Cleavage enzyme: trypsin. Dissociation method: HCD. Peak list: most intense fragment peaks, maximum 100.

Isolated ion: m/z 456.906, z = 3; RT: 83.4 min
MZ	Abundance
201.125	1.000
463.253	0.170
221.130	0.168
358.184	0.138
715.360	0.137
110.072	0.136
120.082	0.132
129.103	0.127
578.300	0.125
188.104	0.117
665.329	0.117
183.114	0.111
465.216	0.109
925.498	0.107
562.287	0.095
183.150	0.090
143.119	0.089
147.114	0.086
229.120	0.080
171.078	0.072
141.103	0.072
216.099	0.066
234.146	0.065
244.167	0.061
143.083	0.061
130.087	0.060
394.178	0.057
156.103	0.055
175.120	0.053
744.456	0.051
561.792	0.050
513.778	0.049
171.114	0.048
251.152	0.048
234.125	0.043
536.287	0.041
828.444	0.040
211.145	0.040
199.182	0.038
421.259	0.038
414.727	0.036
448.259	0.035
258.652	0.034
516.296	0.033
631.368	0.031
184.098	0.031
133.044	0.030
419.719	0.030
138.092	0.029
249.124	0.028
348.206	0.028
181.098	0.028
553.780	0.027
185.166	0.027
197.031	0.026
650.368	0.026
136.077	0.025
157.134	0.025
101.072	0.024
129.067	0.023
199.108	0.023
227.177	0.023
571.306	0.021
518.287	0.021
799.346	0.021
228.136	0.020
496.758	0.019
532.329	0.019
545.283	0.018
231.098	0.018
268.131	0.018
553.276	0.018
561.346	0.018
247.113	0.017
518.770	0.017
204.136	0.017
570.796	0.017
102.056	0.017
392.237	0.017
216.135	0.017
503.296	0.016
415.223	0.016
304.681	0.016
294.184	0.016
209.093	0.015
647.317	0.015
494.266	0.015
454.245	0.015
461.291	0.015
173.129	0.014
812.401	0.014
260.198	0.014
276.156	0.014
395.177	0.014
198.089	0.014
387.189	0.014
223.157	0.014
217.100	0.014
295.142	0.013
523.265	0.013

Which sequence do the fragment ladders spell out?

Precursor m/z = 456.906, charge = 3+, neutral mass = 1367.696 Da.

y series, reading in from the C-terminus, initial value water plus a proton (19.018):
y1 147.114: +128.096 = K
y2 234.146: +87.032 = S
y3 394.178: +160.032 = C(+57.02)
y4 465.216: +71.038 = A
y5 578.300: +113.084 = L/I
y6 715.360: +137.060 = H
y7 828.444: +113.084 = L/I
y8 925.498: +97.054 = P
MH+ exceeds the last y ion by 443.21, corresponding to a gap, left open

So far the sequence reads [443.21 Da]PLHLAC[Carbamidomethyl]SK, with masses in place of the unread parts. Mass does not tell L from I, so L stands for either.

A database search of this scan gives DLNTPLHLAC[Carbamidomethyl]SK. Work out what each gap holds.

DLNT accounts for the 443.21 gap (calc. 443.202).
Calculated mass 1367.687 Da; observed 1367.696 Da.

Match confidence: confident
Identified fragments: [(110.07, "immonium H"), (129.10, "y1-H2O"), (130.09, "y1-NH3"), (133.04, "immonium C(cam)"), (147.11, "y1"), (171.11, "int. TP-CO"), (181.10, "int. TP-H2O"), (183.15, "int. PL-CO"), (188.10, "int. NT-CO"), (198.09, "int. NT-H2O"), (199.11, "int. TP"), (201.13, "a2"), (211.15, "int. PL"), (216.10, "int. NT"), (216.14, "y2-H2O"), (217.10, "int. NT 13C"), (223.16, "int. LH-CO"), (228.14, "int. LN"), (229.12, "b2"), (234.15, "y2"), (251.15, "int. LH"), (348.21, "int. PLH"), (358.18, "y6^2"), (394.18, "y3"), (414.73, "y7^2"), (454.25, "y8-H2O^2"), (461.29, "int. PLHL"), (463.25, "y8^2"), (465.22, "y4"), (513.78, "y9^2"), (532.33, "int. PLHLA"), (561.79, "y10-H2O^2"), (562.29, "y10-NH3^2"), (570.80, "y10^2"), (578.30, "y5"), (715.36, "y6"), (828.44, "y7"), (925.50, "y8")]